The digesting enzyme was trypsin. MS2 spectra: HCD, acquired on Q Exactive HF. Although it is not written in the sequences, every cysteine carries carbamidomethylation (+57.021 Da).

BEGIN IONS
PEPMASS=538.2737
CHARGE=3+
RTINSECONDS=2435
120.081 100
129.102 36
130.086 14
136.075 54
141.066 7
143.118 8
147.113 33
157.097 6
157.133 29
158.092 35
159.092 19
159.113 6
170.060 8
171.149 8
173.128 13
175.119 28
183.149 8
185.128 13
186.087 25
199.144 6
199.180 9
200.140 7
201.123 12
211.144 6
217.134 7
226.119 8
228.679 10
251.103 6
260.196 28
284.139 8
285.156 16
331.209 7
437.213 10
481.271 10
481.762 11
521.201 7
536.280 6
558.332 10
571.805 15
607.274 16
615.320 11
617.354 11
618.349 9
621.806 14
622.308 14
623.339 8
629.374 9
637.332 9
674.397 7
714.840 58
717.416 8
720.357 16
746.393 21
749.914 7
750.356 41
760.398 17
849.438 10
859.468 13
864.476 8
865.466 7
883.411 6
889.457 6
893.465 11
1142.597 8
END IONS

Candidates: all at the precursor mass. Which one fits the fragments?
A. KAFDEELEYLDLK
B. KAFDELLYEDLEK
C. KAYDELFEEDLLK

C.

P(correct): 0.99
Interpreted peaks: 120.081 [F immonium] | 129.102 [y1-H2O] | 130.086 [y1-NH3] | 136.075 [Y immonium] | 147.113 [y1] | 200.140 [b2] | 260.196 [y2] | 607.274 [b5] | 617.354 [y5] | 720.357 [b6] | 746.393 [y6] | 893.465 [y7]